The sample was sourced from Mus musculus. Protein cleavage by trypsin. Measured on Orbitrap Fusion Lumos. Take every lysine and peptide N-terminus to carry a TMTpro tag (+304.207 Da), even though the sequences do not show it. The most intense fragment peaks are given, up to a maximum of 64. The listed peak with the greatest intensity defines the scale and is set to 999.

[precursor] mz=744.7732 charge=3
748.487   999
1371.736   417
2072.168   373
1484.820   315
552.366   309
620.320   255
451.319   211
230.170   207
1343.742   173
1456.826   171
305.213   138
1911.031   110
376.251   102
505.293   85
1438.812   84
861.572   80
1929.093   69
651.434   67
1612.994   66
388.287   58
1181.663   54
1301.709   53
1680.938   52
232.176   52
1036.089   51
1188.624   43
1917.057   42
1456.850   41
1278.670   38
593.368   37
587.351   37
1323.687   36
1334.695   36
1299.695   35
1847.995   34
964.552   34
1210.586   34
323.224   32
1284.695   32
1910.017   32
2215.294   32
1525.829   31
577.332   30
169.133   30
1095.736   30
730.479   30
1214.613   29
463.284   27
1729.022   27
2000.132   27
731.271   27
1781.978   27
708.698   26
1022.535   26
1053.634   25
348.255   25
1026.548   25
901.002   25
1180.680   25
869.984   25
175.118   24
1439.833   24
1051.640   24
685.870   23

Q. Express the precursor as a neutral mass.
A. 2231.298 Da = 3 × (m/z − 1.00728).

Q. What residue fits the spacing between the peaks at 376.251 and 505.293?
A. The separation is 129.042, consistent with glutamate (E) at residue mass 129.043.

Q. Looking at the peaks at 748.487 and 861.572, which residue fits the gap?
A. The distance between the peaks is 113.085, which fits the residue mass of leucine or isoleucine (L/I), 113.084.

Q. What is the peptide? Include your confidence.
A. AEDKEW[Trp->Kynurenin]IPVTK
Assignment confidence: probable
Next best: n/a

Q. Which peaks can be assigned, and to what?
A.
305.213  cleaved tag
348.255  a1
376.251  b1
451.319  y1
505.293  b2
552.366  y2
620.320  b3
651.434  y3
730.479  y4-H2O
748.487  y4
861.572  y5
1051.640  y6
1180.680  y7
1181.663  b5
1343.742  a6
1371.736  b6
1456.826  a7
1484.820  b7
1612.994  y8
1680.938  b9
1781.978  b10

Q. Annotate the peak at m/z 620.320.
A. The peak at m/z 620.320 is assigned to b3, which represents the first 3 residues (AED), charge 1+.

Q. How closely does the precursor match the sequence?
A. The calculated m/z is 744.7734, so the error is -0.2 ppm.

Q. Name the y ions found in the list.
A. y1, y2, y3, y4, y5, y6, y7 and y8.